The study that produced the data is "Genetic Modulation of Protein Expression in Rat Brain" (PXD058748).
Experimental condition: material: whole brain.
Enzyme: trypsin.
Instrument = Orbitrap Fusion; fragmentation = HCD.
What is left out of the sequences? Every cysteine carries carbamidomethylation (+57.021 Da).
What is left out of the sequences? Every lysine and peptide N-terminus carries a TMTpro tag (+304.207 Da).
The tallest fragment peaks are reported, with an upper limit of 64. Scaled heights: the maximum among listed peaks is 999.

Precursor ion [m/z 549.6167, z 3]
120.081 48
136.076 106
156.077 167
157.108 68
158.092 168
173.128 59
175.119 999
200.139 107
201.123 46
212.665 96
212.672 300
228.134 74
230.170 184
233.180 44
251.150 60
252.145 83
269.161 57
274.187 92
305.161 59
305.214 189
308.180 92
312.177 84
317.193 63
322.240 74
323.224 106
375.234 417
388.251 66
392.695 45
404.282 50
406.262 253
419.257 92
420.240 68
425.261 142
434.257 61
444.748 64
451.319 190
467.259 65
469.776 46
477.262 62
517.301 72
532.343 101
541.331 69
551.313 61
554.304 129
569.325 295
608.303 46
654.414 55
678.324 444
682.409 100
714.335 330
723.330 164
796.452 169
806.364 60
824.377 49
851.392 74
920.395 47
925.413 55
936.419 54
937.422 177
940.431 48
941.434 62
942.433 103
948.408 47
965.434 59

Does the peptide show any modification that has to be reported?
No modification to report.

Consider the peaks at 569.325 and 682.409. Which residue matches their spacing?
The residue mass of leucine or isoleucine (L/I) is 113.084, which matches the gap of 113.084.

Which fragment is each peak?
y1 175.12; y5 714.34; b2 569.33; b1 406.26; intact tag 305.21; b4 796.45; y1-NH3 158.09; y3 425.26; y4 554.30; int LN-CO 200.14; immonium Y 136.08; b3 682.41; y2 312.18; y6 851.39; int LN 228.13; a2 541.33; y1-H2O 157.11; b5++ 467.26; b2-H2O 551.31; int LH 251.15; y7 965.43; a3 654.41; y7-NH3 948.41

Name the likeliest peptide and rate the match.
TYLNHCELHR
Chance of being right: 99%

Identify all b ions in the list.
b1, b2, b3, b4 and b5.